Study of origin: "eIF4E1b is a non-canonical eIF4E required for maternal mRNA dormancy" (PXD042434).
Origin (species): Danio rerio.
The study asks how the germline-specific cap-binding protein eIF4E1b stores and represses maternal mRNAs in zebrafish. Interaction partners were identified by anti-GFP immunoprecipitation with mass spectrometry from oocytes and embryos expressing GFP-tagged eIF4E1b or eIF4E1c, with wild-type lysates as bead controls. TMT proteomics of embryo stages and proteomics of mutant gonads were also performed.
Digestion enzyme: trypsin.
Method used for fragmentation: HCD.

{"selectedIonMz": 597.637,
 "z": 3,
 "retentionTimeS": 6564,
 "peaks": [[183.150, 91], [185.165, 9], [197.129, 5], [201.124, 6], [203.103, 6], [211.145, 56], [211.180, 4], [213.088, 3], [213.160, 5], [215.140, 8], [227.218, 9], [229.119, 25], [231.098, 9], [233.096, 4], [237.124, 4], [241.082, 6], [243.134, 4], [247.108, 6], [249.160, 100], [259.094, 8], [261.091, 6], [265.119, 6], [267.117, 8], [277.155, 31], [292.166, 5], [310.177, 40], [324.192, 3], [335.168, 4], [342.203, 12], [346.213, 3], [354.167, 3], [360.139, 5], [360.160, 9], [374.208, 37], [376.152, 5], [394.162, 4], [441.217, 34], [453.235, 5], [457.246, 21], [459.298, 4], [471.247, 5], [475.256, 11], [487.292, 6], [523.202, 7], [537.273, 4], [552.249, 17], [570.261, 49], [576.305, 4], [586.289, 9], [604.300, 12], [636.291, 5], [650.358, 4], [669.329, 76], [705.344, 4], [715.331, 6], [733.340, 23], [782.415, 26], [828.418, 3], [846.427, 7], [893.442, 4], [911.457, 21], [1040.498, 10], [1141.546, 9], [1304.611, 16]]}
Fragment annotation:
* 310.177 = y2 +YK
* 441.217 = y3 +M
* 570.261 = y4 +E
* 669.329 = y5 +V
* 335.168 = y5^2
* 782.415 = y6 +I
* 911.457 = y7 +E
* 1040.498 = y8 +E
* 1141.546 = y9 +T
* 1304.611 = y10 +Y
* 277.155 = b2 +YL
* 374.208 = b3 +P
* 487.292 = b4 +I
* 650.358 = b5 +Y
* 292.166 = y2-18
* 552.249 = y4-18
* 893.442 = y7-18
* 249.160 = a2
* 346.213 = a3
* 459.298 = a4
* 183.150 = LP-28 internal
* 185.165 = IV-28 internal
* 201.124 = VE-28 internal
* 203.103 = TE-28 internal
* 211.145 = LP internal
* 213.088 = TE-18 internal
* 213.160 = IV internal
* 215.140 = EI-28 internal
* 229.119 = VE internal
* 231.098 = TE internal
* 233.096 = EM-28 internal
* 237.124 = YT-28 internal
* 241.082 = EE-18 internal
* 243.134 = EI internal
* 247.108 = YT-18 internal
* 259.094 = EE internal
* 261.091 = EM internal
* 265.119 = YT internal
* 324.192 = EIV-18 internal
* 342.203 = EIV internal
* 360.139 = TEE internal
* 360.160 = VEM internal
* 376.152 = YTE-18 internal
* 394.162 = YTE internal
* 471.247 = EEIV internal
* 475.256 = PIYT internal
* 523.202 = YTEE internal
* 604.300 = PIYTE internal
* 733.340 = PIYTEE internal
Proposed sequence: YLPIYTEEIVEMYK, probability 0.99
PTMs: none
Elemental formula: C85H127N15O25S
Bond coverage: 11 of 13
Protein: Myosin-9a isoform X1 (myh9a, A0A8M2BD16)
Protein's organism: Danio rerio
Neutral mass: 1789.889 Da